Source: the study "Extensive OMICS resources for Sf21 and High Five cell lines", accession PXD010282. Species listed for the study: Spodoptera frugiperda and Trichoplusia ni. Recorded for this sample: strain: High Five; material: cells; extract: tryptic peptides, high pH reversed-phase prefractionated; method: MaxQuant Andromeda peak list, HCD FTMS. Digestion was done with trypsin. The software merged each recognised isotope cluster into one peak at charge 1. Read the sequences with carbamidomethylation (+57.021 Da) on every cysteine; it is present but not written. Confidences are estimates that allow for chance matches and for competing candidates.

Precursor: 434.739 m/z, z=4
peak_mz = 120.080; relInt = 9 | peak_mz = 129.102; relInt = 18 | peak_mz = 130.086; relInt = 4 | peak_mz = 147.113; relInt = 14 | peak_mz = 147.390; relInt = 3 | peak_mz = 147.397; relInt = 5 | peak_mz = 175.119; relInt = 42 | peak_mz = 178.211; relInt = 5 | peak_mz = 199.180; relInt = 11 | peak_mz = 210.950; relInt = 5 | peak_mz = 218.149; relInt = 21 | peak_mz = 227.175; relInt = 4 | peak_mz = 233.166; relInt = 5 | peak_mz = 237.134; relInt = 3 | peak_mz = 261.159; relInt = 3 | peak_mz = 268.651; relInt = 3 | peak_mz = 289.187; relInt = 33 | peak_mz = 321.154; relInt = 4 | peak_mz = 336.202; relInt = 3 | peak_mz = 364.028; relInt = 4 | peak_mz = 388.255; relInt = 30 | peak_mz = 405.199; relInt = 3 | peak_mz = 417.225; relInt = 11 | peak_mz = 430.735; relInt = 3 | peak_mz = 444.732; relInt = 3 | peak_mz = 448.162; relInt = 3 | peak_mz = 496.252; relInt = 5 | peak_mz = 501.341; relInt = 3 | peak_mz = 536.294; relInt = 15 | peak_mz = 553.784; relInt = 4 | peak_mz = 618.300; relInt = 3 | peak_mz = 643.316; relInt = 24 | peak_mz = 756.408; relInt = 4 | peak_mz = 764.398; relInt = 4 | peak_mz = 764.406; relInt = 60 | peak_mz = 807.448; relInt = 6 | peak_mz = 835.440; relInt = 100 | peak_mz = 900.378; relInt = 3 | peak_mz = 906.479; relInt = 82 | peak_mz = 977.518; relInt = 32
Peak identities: 147.113 -> y(1); 218.149 -> y(2); 289.187 -> y(3); 388.255 -> y(4); 501.341 -> y(5); 536.294 -> b(4); 268.651 -> b(4)^2; 764.406 -> b(6); 835.440 -> b(7); 906.479 -> b(8); 977.518 -> b(9); 553.784 -> b(10)^2; 618.300 -> b(11)^2; 129.102 -> y(1)-18; 130.086 -> y(1)-17; 444.732 -> b(8)-18^2; 807.448 -> a(7)
ID: RLEHIDAAAEELVAAK - 99%
Elemental formula: C75H126N22O25
Theoretical neutral mass: 1734.9264 Da
Explained intensity: 72%
Bond coverage: 11 of 15
From protein: Spectrin beta chain, non-erythrocytic 1 isoform X1 (LOC113507246, A0A7E5WZP3)
Protein's organism: Trichoplusia ni